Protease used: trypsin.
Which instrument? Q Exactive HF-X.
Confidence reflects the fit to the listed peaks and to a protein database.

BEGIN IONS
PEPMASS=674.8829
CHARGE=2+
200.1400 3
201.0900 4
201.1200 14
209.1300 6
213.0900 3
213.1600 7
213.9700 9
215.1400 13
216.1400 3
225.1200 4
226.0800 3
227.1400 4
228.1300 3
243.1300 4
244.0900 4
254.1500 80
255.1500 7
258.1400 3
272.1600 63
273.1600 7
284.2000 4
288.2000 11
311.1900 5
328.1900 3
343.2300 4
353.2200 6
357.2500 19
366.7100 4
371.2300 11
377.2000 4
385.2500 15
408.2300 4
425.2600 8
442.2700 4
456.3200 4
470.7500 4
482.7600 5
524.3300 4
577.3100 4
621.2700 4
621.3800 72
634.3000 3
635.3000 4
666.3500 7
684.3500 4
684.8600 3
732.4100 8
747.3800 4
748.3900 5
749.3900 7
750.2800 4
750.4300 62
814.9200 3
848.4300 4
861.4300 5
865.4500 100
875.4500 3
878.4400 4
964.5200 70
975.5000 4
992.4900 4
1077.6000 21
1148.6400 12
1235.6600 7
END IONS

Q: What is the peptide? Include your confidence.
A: LSALVDEPVHIR
Confidence in the match: 0.99
Other contenders: none found

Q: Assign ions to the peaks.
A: 201.1200 is b2, 213.1600 is internal LV, 254.1500 is b3-H2O, 272.1600 is b3, 288.2000 is y2, 357.2500 is a4, 366.7100 is y6-H2O++, 371.2300 is internal SALV, 385.2500 is b4, 408.2300 is y3-NH3, 425.2600 is y3, 482.7600 is y8++, 524.3300 is y4, 621.3800 is y5, 732.4100 is y6-H2O, 750.4300 is y6, 848.4300 is y7-NH3, 865.4500 is y7, 964.5200 is y8, 1077.6000 is y9, 1148.6400 is y10, 1235.6600 is y11

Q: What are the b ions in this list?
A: b2, b3 and b4.